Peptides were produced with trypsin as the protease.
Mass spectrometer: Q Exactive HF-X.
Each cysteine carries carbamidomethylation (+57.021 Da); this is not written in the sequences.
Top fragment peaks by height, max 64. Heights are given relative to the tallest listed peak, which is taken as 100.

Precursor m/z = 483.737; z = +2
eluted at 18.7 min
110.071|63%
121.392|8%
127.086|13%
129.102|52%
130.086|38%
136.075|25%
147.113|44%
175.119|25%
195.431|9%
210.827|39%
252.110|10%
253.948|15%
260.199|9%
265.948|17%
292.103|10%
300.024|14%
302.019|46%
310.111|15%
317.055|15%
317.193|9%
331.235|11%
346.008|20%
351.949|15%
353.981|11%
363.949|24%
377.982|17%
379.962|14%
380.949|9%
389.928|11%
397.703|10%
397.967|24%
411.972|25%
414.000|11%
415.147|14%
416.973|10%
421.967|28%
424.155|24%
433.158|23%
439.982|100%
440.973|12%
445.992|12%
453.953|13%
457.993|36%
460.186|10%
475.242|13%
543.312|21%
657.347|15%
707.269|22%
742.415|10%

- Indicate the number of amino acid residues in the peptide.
  The peptide has 9 residues.

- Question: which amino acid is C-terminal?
  K, lysine.

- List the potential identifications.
  DGHNPDAIK (99%)

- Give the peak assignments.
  {"immonium H": 110.071, "y1-H2O": 129.102, "y1-NH3": 130.086, "y1": 147.113, "y2": 260.199, "b3-H2O": 292.103, "b3": 310.111, "y3": 331.235, "y7++": 397.703, "b4": 424.155, "y5": 543.312, "y6": 657.347, "b7": 707.269}

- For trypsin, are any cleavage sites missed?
  Missed cleavages: none.

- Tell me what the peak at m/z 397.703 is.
  It is y7++ at m/z 397.703: the last 7 residues (HNPDAIK), charge 2+.

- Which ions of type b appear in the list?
  b3, b4 and b7.